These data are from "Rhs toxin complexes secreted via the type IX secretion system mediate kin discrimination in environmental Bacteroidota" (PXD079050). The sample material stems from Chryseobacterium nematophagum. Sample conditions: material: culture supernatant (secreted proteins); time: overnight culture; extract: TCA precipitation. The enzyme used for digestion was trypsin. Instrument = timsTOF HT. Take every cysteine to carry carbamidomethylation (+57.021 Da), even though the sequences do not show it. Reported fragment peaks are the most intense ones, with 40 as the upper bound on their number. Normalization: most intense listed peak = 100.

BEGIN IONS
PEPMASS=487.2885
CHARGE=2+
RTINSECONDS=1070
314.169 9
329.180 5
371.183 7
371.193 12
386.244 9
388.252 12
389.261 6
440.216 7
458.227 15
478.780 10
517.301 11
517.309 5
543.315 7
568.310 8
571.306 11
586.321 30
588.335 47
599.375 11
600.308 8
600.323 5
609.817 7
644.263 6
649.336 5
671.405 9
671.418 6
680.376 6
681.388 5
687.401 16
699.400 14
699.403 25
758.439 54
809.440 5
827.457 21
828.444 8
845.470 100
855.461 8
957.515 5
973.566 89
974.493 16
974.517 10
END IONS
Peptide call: KSAVAEIQK 0.99
PTMs: none | Formula: C42H76N12O14 | Calculated monoisotopic mass: 972.5604 Da | Precursor error: +2.1 ppm | Backbone bonds with an ion: 8 of 8 | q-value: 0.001 | Measured neutral mass: 972.562 Da | Cleavage: one end was not made by the enzyme
Peak assignments: 388.252 -> y3, 517.301 -> y4, 588.335 -> y5, 687.401 -> y6, 758.439 -> y7, 845.470 -> y8, 386.244 -> b4, 586.321 -> b6, 699.403 -> b7, 827.457 -> b8, 571.306 -> y5-NH3, 828.444 -> y8-NH3, 568.310 -> b6-H2O, 681.388 -> b7-H2O, 809.440 -> b8-H2O, 671.405 -> a7, 478.780 -> p-NH3++, 973.566 -> p, 314.169 -> internal AEI, 329.180 -> internal SAVA, 371.193 -> internal EIQ